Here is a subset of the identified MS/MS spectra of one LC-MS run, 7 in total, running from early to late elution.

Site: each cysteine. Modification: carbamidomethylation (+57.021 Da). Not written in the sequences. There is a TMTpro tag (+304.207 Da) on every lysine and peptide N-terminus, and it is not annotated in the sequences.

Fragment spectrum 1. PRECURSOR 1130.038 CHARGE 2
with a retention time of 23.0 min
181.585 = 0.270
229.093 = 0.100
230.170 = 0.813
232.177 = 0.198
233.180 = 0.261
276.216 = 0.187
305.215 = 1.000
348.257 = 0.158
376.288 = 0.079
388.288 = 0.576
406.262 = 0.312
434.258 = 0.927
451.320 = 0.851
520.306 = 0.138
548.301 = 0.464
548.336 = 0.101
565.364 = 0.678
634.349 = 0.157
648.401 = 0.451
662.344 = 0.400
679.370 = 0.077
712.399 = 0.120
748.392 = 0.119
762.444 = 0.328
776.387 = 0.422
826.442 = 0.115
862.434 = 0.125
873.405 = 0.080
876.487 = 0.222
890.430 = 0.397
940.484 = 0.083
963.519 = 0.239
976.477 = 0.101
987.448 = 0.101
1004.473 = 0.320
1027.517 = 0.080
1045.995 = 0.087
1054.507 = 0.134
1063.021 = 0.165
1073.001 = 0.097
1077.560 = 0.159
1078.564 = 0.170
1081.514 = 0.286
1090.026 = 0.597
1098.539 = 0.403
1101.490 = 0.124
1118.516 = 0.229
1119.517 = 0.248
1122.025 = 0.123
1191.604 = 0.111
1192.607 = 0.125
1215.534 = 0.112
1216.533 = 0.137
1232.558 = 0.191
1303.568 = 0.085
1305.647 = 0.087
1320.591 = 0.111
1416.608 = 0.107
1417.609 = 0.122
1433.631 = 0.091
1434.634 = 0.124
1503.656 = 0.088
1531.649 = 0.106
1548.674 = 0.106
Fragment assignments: y1 +K 451.320 | y2 +N 565.364 | y3 +M[Oxidation] 712.399 | y4 +N 826.442 | y5 +N 940.484 | y6 +S 1027.517 | b1 +E 434.258 | b2 +N 548.301 | b3 +N 662.344 | b4 +N 776.387 | b5 +N 890.430 | b6 +N 1004.473 | b7 +N 1118.516 | b8 +N 1232.558 | b10 +SN 1433.631 | y2-NH3 548.336 | y3-CH4SO 648.401 | y4-CH4SO 762.444 | y5-CH4SO 876.487 | y6-CH4SO 963.519 | y7-CH4SO 1077.560 | y8-CH4SO 1191.604 | y9-CH4SO 1305.647 | b5-NH3 873.405 | b6-NH3 987.448 | b7-NH3 1101.490 | b8-NH3 1215.534 | b10-NH3 1416.608 | a1 406.262 | a2 520.306 | a3 634.349 | a4 748.392 | a5 862.434 | a6 976.477 | int(NN) 229.093 | cleaved tag 305.215 | y7-CH4SO iso1 1078.564 | b7 iso1 1119.517 | y8-CH4SO iso1 1192.607 | b8-NH3 iso1 1216.533 | b10-NH3 iso1 1417.609 | b10 iso1 1434.634
Match: ENNNNNNNSNNM[Oxidation]NK
How sure: 99%
Formula: C75[13C]14H145N27[15N]4O35S; Theoretical neutral mass: 2258.0591 Da; Explained intensity: 68%

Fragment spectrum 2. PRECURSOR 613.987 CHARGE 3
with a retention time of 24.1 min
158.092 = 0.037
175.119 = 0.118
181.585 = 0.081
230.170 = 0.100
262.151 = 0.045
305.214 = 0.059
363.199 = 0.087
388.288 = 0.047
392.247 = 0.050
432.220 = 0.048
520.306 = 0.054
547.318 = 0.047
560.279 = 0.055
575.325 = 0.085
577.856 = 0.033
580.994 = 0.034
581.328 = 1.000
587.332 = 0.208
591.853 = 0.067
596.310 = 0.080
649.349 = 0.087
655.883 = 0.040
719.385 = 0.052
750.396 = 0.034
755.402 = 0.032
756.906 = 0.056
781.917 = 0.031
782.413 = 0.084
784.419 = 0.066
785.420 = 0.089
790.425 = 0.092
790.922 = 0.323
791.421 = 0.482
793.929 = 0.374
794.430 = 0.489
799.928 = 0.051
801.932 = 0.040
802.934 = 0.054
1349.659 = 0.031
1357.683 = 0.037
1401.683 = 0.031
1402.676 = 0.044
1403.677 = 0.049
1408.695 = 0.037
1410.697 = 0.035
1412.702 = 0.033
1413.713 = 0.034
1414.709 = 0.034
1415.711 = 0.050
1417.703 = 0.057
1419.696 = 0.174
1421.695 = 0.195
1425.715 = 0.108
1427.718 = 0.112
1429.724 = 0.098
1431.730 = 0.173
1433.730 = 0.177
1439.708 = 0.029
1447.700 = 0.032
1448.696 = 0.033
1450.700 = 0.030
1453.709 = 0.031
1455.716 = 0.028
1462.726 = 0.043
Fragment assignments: y1 +R 175.119 | y2 +S 262.151 | y3 +T 363.199 | y7++ 596.310 | y9 +QE 1448.696 | b1 +S 392.247 | b2 +Q 520.306 | b3 +E 649.349 | b4 +T 750.396 | b5++ +K 591.853 | b6++ +Q 655.883 | y1-NH3 158.092 | y4-H3PO4 432.220 | y5-H3PO4 560.279 | y7-H3PO4++ 547.318 | prec-H3PO4+++ 581.328 | cleaved tag 305.214
Match: SQETKQS[Phospho]TSR
How sure: 95%
Formula: C60[13C]14H129N18[15N]4O29P; Theoretical neutral mass: 1838.9385 Da; Explained intensity: 30%

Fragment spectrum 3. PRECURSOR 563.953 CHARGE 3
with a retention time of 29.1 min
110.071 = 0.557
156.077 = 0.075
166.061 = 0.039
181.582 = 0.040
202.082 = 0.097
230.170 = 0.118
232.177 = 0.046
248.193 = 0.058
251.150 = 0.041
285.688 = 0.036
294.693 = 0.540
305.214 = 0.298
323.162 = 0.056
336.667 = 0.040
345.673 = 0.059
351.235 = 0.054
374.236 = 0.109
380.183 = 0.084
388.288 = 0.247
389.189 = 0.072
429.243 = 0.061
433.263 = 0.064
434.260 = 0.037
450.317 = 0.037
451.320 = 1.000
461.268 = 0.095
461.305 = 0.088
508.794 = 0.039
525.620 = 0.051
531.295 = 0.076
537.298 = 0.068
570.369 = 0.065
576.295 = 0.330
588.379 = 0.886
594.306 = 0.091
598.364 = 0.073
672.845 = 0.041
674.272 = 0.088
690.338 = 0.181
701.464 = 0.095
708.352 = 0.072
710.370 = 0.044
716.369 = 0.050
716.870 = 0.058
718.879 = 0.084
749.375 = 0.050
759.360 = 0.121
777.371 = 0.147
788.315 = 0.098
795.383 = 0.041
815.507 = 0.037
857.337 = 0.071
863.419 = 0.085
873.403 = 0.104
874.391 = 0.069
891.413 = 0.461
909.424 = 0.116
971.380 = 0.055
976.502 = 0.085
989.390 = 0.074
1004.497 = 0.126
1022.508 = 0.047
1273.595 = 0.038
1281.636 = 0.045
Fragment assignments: y1 +K 451.320 | y2 +H 588.379 | y2++ 294.693 | y3 +I 701.464 | y3++ 351.235 | y4 +N 815.507 | y6++ +NS 508.794 | b3 +S[Phospho]SD 674.272 | b4 +N 788.315 | b6 +SN 989.390 | y2-H2O 570.369 | b2-H3PO4 461.268 | b3-H3PO4 576.295 | b4-H3PO4 690.338 | b5-H3PO4 777.371 | b5-H2O 857.337 | b6-H3PO4 891.413 | b6-H2O 971.380 | b7-H3PO4 1004.497 | prec-H3PO4+++ 531.295 | int(NS) 202.082 | int(IH) 251.150 | imm(H) 110.071 | cleaved tag 305.214
Match: S[Phospho]SDNSNIHK
How sure: 85%
Lower-ranked matches: SS[Phospho]DNSNIHK - 10%
Positional isomers that this scan does not fully resolve.
Formula: C55[13C]14H115N16[15N]4O26P; Theoretical neutral mass: 1688.8380 Da; Explained intensity: 66%

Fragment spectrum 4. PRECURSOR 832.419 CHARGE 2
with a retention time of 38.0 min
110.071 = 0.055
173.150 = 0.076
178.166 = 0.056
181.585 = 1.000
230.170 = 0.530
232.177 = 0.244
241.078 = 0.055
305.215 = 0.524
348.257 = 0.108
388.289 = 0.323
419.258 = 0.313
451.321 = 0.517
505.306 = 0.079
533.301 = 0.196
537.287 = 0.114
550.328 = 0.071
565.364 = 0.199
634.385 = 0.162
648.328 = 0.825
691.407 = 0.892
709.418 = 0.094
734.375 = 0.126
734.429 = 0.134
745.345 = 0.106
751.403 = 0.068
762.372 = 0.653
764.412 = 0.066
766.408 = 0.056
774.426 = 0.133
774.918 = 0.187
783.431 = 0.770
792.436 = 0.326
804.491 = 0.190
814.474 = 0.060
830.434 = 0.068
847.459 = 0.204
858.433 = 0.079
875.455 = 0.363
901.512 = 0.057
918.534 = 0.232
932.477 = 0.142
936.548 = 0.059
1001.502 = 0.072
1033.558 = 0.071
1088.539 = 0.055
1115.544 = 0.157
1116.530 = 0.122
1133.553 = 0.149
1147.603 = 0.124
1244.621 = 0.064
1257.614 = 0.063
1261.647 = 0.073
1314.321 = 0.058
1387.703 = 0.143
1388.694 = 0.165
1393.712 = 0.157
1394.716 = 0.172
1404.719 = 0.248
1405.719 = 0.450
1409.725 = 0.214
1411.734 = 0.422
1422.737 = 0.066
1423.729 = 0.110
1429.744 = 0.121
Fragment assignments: y1 +K 451.321 | y2 +N 565.364 | b1 +N 419.258 | b2 +N 533.301 | b3 +D 648.328 | b4 +N 762.372 | b5 +I 875.455 | b6 +G 932.477 | y3-H3PO4 634.385 | y4-H3PO4 691.407 | y5-H3PO4 804.491 | y6-H3PO4 918.534 | y7-H3PO4 1033.558 | y8-H3PO4 1147.603 | b4-NH3 745.345 | b5-NH3 858.433 | b7-H3PO4 1001.502 | b8-H3PO4 1115.544 | a2 505.306 | a4 734.375 | a5 847.459 | prec-H3PO4++ 783.431 | cleaved tag 305.215
Match: NNDNIGS[Phospho]NK
How sure: 99%
Formula: C53[13C]14H113N16[15N]4O26P; Theoretical neutral mass: 1662.8224 Da; Explained intensity: 51%

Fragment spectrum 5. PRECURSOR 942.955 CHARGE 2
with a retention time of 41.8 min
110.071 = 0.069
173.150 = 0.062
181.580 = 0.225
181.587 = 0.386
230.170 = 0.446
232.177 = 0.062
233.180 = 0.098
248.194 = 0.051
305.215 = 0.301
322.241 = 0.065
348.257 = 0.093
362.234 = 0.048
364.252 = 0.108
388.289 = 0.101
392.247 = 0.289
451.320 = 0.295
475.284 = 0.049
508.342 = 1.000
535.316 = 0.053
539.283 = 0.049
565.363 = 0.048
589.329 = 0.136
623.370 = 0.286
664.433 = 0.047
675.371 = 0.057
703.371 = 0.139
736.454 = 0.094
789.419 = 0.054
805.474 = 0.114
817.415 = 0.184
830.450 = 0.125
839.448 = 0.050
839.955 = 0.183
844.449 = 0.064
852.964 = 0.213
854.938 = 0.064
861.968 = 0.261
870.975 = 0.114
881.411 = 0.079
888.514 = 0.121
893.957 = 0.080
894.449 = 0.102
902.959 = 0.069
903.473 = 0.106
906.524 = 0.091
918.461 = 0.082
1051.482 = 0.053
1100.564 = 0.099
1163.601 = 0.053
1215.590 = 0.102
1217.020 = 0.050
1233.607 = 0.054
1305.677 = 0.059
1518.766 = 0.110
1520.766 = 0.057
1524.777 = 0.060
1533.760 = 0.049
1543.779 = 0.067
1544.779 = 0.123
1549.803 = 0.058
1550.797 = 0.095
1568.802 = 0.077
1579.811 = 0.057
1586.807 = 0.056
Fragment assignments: y1 +K 451.320 | y2 +G 508.342 | y3 +D 623.370 | y4 +I 736.454 | b1 +S 392.247 | b2 +M[Oxidation] 539.283 | b5 +NNN 881.411 | y5-H3PO4 805.474 | y6-H3PO4 906.524 | b2-CH4SO 475.284 | b3-CH4SO 589.329 | b4-CH4SO 703.371 | b5-CH4SO 817.415 | b6-CH4SO 918.461 | b7-H3PO4 1051.482 | a1 364.252 | cleaved tag 305.215
Match: SM[Oxidation]NNNTS[Phospho]IDGK
How sure: 90%
Lower-ranked matches: SM[Oxidation]NNNT[Phospho]SIDGK - 5%
Positional isomers that this scan does not fully resolve.
Formula: C61[13C]14H128N17[15N]4O30PS; Theoretical neutral mass: 1883.8945 Da; Explained intensity: 41%

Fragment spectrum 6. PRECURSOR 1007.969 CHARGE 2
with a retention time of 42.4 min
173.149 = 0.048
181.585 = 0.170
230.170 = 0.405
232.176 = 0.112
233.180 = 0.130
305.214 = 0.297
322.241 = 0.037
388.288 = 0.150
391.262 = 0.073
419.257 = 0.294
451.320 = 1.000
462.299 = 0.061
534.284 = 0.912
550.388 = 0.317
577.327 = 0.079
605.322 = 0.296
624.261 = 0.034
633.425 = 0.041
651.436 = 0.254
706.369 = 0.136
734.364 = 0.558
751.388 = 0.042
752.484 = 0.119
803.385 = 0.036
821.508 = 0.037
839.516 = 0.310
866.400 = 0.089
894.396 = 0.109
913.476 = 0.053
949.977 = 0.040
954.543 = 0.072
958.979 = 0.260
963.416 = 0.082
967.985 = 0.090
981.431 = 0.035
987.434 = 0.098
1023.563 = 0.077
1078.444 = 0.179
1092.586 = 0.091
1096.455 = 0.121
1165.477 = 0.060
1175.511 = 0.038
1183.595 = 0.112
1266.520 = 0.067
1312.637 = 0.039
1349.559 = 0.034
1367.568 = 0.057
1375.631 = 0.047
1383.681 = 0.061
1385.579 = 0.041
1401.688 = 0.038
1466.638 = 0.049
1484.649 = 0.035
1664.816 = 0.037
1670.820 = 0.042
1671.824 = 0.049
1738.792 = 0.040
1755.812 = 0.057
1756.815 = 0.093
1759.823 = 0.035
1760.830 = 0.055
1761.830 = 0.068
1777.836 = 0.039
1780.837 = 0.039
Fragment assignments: y1 +K 451.320 | y2 +V 550.388 | y3 +T 651.436 | y4 +T 752.484 | y5 +S 839.516 | y6 +D 954.543 | b1 +N 419.257 | b2 +D 534.284 | b3 +A 605.322 | b4 +E 734.364 | b5 +C 894.396 | y3-H2O 633.425 | y5-H2O 821.508 | y7-H3PO4 1023.563 | y8-H3PO4 1183.595 | y9-H3PO4 1312.637 | y10-H3PO4 1383.681 | b6-H3PO4 963.416 | b7-H3PO4 1078.444 | b8-H3PO4 1165.477 | b9-H3PO4 1266.520 | b10-H3PO4 1367.568 | b11-H3PO4 1466.638 | a1 391.262 | a3 577.327 | a4 706.369 | a5 866.400 | prec-H3PO4++ 958.979 | cleaved tag 305.214
Match: NDAECS[Phospho]DSTTVK
How sure: 95%
Formula: C66[13C]14H134N17[15N]4O34PS; Theoretical neutral mass: 2013.9211 Da; Explained intensity: 70%

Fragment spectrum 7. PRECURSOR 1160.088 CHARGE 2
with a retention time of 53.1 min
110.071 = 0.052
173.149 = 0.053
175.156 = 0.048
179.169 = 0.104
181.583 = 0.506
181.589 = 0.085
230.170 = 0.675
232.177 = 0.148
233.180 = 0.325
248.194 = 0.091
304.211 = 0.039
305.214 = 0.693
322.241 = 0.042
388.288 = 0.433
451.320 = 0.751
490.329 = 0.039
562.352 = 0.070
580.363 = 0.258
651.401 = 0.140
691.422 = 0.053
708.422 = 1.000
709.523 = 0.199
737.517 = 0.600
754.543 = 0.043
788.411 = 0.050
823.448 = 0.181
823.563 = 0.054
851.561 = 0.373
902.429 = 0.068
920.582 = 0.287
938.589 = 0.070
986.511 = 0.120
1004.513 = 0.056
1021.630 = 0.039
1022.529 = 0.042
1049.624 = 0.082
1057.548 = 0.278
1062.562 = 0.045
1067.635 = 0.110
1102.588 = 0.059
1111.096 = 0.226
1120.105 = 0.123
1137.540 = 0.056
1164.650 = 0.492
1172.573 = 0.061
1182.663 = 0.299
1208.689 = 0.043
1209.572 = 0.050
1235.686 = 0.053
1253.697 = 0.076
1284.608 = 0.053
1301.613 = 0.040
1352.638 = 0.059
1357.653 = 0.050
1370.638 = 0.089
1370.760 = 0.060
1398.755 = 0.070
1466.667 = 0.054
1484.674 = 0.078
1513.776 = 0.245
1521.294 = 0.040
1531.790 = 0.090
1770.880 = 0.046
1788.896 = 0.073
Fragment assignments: y1 +K 451.320 | y2 +E 580.363 | y3 +A 651.401 | y4 +G 708.422 | y5 +D 823.448 | y6 +Y 986.511 | y7 +A 1057.548 | y8 +D 1172.573 | y9 +E 1301.613 | b1 +K 737.517 | b2 +N 851.561 | y2-H2O 562.352 | y10-H3PO4 1370.638 | y11-H3PO4 1484.674 | b3-H3PO4 920.582 | b4-H3PO4 1049.624 | b5-H3PO4 1164.650 | b6-H3PO4 1235.686 | b7-H3PO4 1398.755 | b8-H3PO4 1513.776 | b11-H3PO4 1770.880 | a1 709.523 | a2 823.563 | prec-H3PO4++ 1111.096 | cleaved tag 305.214
Match: KNS[Phospho]EDAYDGAEK
How sure: 99%
Formula: C78[13C]21H159N18[15N]6O36P; Theoretical neutral mass: 2318.1613 Da; Explained intensity: 60%

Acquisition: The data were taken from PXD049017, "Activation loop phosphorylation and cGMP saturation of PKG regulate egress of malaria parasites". Species: Plasmodium falciparum 3D7. enzyme=trypsin. Run on Orbitrap Eclipse, fragmented with HCD.